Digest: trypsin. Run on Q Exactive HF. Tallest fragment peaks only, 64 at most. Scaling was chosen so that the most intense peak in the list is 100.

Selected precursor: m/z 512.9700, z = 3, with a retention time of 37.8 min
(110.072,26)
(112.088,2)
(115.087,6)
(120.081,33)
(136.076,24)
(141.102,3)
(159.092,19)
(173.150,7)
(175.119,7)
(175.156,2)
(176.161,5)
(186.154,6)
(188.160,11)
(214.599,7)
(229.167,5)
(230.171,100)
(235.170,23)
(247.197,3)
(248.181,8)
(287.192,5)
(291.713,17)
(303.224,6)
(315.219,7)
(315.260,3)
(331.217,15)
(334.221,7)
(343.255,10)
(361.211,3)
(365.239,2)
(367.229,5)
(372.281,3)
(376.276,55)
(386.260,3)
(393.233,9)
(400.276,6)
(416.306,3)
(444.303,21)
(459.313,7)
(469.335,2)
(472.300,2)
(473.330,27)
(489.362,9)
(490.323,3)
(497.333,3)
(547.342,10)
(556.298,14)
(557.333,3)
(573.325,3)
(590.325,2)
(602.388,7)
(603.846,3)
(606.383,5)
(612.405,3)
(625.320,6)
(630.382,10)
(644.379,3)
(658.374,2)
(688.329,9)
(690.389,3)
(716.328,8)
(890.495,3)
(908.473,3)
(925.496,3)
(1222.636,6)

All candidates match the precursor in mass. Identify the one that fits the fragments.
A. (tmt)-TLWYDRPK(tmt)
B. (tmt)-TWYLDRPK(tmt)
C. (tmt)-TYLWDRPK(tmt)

A

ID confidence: 0.99
Assigned peaks: 376.28 [y1], 473.33 [y2], 315.22 [y3++], 603.85 [y7++], 331.22 [b1], 444.30 [b2], 630.38 [b3], 908.47 [b5], 612.41 [y3-NH3], 890.50 [y5-NH3], 303.22 [a1], 416.31 [a2], 602.39 [a3], 112.09 [R-NH3 immonium], 136.08 [Y immonium], 159.09 [W immonium], 230.17 [cleaved tag]